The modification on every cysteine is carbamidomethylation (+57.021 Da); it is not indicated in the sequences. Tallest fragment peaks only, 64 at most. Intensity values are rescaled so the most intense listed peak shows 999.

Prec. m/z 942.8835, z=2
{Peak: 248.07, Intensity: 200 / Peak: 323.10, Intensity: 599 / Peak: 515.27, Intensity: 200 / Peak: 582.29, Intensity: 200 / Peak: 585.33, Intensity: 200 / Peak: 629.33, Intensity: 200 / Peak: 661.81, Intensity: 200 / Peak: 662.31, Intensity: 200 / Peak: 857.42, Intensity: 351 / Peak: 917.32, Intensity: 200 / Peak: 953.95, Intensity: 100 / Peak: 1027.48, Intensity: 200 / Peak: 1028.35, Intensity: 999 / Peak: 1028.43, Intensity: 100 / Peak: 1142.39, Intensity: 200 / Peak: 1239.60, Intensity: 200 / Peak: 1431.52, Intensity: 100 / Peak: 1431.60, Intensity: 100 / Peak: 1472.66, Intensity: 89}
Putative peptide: VIACAIDNPESCTMCSG 90%
Modifications: only the fixed ones | Calculated mass: 1883.7522 Da | Backbone bonds with an ion: 5 of 16 | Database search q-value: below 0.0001 | Measured neutral mass: 1883.752 Da | Order not shown by the fragments: V1-A5, I6-D7, P9-T13, C15-G17
Annotated peaks:
{Peak: 248.07, Intensity: 200 [int(SC)] / Peak: 323.10, Intensity: 599 [y3] / Peak: 515.27, Intensity: 200 [b5] / Peak: 582.29, Intensity: 200 [unknown] / Peak: 585.33, Intensity: 200 [unknown] / Peak: 629.33, Intensity: 200 [unknown] / Peak: 661.81, Intensity: 200 [unknown] / Peak: 662.31, Intensity: 200 [unknown] / Peak: 857.42, Intensity: 351 [b8] / Peak: 917.32, Intensity: 200 [unknown] / Peak: 953.95, Intensity: 100 [unknown] / Peak: 1027.48, Intensity: 200 [unknown] / Peak: 1028.35, Intensity: 999 [y9] / Peak: 1028.43, Intensity: 100 [unknown] / Peak: 1142.39, Intensity: 200 [y10] / Peak: 1239.60, Intensity: 200 [unknown] / Peak: 1431.52, Intensity: 100 [unknown] / Peak: 1431.60, Intensity: 100 [b13] / Peak: 1472.66, Intensity: 89 [unknown]}

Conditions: Conditions of this sample: organism: Schwanniomyces etchellsii; strain: CECT 11406; material: yeast cells. Protein cleavage by trypsin. Instrument = TripleTOF 6600+.